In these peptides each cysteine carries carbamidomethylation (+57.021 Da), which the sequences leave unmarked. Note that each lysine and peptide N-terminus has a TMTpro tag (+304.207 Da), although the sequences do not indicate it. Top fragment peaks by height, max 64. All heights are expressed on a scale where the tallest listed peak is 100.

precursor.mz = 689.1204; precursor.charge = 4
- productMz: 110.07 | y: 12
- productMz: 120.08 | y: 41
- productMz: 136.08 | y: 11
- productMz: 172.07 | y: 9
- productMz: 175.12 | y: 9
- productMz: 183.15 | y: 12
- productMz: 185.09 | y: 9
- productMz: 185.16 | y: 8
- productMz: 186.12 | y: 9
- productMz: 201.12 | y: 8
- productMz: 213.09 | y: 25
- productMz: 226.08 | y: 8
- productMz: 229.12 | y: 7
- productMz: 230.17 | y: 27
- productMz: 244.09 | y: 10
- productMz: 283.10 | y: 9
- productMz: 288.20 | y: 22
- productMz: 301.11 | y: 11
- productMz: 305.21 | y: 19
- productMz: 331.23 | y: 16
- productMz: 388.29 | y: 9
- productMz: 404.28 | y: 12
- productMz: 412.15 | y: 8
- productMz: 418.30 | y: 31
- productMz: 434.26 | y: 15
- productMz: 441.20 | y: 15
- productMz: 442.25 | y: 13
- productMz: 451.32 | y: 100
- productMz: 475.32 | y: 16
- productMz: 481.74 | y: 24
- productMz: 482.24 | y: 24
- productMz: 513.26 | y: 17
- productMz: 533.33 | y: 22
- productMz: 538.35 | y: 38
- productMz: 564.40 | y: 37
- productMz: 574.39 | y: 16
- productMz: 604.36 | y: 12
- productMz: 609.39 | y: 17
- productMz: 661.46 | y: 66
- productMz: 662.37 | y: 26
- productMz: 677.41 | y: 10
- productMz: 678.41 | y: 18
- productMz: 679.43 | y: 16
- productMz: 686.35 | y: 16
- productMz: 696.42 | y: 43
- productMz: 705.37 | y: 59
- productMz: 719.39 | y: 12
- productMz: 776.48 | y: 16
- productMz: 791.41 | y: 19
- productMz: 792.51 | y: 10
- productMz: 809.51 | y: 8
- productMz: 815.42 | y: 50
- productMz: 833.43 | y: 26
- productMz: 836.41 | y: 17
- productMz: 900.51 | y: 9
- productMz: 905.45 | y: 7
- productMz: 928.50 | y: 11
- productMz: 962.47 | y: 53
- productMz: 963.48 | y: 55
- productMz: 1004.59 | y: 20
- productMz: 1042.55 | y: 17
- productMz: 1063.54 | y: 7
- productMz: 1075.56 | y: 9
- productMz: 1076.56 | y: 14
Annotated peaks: -
First choice: none found
Measured neutral mass: 2752.452 Da

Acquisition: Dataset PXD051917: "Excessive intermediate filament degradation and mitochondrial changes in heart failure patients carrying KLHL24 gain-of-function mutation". Sample: Homo sapiens. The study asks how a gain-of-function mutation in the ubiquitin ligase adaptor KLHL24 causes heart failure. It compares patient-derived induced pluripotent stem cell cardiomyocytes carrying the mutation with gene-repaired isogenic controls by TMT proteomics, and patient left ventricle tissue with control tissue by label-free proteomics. Proteolysis was carried out with trypsin. Note that the data were acquired on Orbitrap Exploris 480 with HCD fragmentation.